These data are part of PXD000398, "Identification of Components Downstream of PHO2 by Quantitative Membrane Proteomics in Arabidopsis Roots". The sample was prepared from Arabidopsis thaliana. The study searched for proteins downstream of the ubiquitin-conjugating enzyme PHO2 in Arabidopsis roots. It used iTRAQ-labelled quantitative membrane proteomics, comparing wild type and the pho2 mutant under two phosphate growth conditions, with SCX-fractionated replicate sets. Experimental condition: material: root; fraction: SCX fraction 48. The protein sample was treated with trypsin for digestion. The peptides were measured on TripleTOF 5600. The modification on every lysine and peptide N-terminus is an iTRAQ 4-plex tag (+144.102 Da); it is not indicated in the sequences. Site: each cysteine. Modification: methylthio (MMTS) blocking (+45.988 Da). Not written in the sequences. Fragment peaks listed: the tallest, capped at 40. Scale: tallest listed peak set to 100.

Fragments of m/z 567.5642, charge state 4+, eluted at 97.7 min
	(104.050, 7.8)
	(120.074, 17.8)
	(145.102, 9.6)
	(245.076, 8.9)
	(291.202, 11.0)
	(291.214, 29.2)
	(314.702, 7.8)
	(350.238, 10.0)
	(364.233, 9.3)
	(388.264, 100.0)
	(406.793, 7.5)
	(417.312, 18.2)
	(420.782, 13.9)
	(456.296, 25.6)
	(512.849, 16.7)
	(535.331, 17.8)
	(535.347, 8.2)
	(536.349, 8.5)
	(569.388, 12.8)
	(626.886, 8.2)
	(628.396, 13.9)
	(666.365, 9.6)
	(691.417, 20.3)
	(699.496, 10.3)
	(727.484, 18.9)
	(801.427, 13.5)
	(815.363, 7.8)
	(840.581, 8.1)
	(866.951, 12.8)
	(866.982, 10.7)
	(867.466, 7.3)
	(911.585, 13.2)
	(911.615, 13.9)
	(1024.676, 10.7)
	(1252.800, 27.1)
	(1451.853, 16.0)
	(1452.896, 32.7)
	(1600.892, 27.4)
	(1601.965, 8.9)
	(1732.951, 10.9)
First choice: KPGGVIALLDEACMFPK
Reliability: 0.85
Could also be: KPGGIVALLDEACMFPK (0.10)
Another sequence also explains some of the peaks.
Formula: C94[13C]9H171N22[15N]3O25S3
Intensity explained: 66%
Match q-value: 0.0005
Precursor neutral mass: 2266.228 Da
Order taken from the database: P2-G4
Assigned peaks under the best match: imm M = 104.050; internal-DE = 245.076; y1 = 291.214; b4^2 = 314.702; b5^2 = 364.233; y2 = 388.264; b1 = 417.312; b6^2 = 420.782; b7^2 = 456.296; b8^2 = 512.849; y3 = 535.331; b9^2 = 569.388; b10^2 = 626.886; b4 = 628.396; y4 = 666.365; b11^2 = 691.417; b5 = 727.484; b13^2 = 801.427; y5 = 815.363; b14^2 = 866.951; b7 = 911.585; b8 = 1024.676; b10 = 1252.800